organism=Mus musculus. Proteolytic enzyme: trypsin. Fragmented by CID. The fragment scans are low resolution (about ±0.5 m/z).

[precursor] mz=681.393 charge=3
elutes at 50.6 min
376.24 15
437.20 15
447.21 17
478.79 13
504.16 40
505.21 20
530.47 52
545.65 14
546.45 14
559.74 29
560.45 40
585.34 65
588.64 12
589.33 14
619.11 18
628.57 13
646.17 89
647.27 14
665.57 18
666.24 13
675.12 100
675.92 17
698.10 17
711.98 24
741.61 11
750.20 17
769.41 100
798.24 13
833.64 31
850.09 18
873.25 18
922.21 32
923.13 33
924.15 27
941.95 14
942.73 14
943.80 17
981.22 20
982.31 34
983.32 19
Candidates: {"[TMT6plex]-RGLEAAEVNPESLAK[TMT6plex]": 0.90}
Modifications: a TMT 6/10/11-plex tag on the N-terminus and a TMT 6/10/11-plex tag on K15 | Chemical formula: C83[13C]8H154N22[15N]2O28 | Explained intensity: 21% | Organism: Mus musculus | Measured neutral mass: 2041.157 Da | Stretches of unproven order: R1-E7, V8-N9, P10-S12
Fragment assignments:
376.24  y1
437.20  y6(2+)
447.21  y2
478.79  b7(2+)
560.45  y3
585.34  b9(2+)
798.24  b13(2+)
833.64  b14(2+)
873.25  y6